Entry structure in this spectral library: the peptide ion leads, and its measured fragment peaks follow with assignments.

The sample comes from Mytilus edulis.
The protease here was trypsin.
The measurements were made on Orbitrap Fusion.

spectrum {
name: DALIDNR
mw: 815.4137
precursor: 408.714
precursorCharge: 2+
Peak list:
(89.359, 5) (97.065, 8) (131.369, 10)
(159.076, 50)(a2) (175.118, 20)(y1) (187.071, 32)(b2)
(199.181, 11) (270.650, 12) (272.135, 26)(y2-NH3)
(289.161, 100)(y2) (404.189, 32)(y3) (476.234, 14)
(517.274, 34)(y4) (630.357, 23)(y5)
}
Conf.: confident, 99%

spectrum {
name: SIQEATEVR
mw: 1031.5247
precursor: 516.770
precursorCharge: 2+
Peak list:
(101.070, 9)(Imm-Q) (114.409, 11) (126.644, 18)
(135.859, 12) (138.850, 12) (152.401, 12)
(173.128, 100)(a2) (173.478, 24) (175.118, 14)(y1)
(201.123, 17)(b2) (226.035, 15) (239.094, 23)
(246.587, 15) (274.184, 16)(y2) (361.307, 15)
(379.032, 17) (403.228, 23)(y3) (407.708, 51)(y7-H2O²⁺)
(425.245, 15) (470.601, 16) (575.311, 41)(y5)
(598.840, 17) (699.920, 17) (704.359, 40)(y6)
(815.393, 33)(y7-NH3) (832.419, 75)(y7) (902.216, 18)
}
Conf.: confident, 99%

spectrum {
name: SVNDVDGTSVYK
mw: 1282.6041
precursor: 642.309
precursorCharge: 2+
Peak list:
(126.626, 5) (126.636, 5) (147.113, 5)(y1)
(159.112, 100)(a2) (187.107, 26)(b2) (219.373, 5)
(230.076, 22)(ND internal) (247.288, 5) (257.514, 6)
(274.760, 5) (310.176, 13)(y2) (366.124, 5)
(416.179, 16)(b4) (481.830, 6) (496.275, 7)(y4)
(558.603, 6) (654.351, 25)(y6) (668.003, 6)
(769.374, 62)(y7) (868.436, 25)(y8) (983.472, 20)(y9)
(1097.507, 61)(y10) (1227.361, 6)
}
Conf.: confident, 99%